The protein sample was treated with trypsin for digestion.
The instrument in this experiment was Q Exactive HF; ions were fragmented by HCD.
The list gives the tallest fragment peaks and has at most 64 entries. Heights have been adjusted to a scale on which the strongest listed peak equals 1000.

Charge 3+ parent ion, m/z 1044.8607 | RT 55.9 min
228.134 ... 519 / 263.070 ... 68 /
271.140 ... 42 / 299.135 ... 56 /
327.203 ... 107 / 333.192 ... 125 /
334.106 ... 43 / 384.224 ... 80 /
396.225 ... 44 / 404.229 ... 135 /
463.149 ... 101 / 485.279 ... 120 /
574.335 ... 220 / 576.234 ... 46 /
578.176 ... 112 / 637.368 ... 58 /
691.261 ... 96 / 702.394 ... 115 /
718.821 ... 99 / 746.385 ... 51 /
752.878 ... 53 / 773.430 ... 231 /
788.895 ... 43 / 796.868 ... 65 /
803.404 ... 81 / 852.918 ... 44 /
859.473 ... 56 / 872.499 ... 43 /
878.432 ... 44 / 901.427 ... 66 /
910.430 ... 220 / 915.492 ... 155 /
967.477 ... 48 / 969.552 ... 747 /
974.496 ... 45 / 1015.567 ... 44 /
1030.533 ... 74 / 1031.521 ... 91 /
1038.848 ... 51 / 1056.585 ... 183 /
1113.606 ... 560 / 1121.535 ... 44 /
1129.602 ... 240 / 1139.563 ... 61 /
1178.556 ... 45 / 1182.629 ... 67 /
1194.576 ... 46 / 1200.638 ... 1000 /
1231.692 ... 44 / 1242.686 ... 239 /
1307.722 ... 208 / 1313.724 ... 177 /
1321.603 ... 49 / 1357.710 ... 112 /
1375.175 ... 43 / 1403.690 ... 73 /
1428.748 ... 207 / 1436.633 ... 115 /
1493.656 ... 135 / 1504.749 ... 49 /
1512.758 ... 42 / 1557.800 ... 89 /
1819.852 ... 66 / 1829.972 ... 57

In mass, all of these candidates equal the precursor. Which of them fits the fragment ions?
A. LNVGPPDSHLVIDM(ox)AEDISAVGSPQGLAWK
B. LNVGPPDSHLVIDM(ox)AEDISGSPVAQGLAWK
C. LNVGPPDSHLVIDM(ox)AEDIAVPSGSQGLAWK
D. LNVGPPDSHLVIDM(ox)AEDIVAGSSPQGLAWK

Candidate B. The b and y ion matches total 23 for A, 28 for B, 22 for C and 22 for D.

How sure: 99%
Ions assigned:
  228.134 b(2)
  263.070 int(DM(ox))
  271.140 int(NVG)
  327.203 b(3)
  333.192 y(2)
  334.106 int(DM(ox)A)
  384.224 b(4)
  396.225 int(PVAQ)
  404.229 y(3)
  463.149 int(DM(ox)AE)
  485.279 y(9)++
  574.335 y(5)
  702.394 y(6)
  752.878 b(14)++
  773.430 y(7)
  852.918 b(16)++
  872.499 y(8)
  901.427 b(17)-H2O++
  910.430 b(17)++
  969.552 y(9)
  1030.533 b(10)
  1056.585 y(10)
  1113.606 y(11)
  1129.602 b(11)
  1182.629 y(12)-H2O
  1200.638 y(12)
  1242.686 b(12)
  1313.724 y(13)
  1357.710 b(13)
  1375.175 y(26)++
  1403.690 y(27)++
  1428.748 y(14)
  1504.749 b(14)
  1557.800 y(15)
  1819.852 b(17)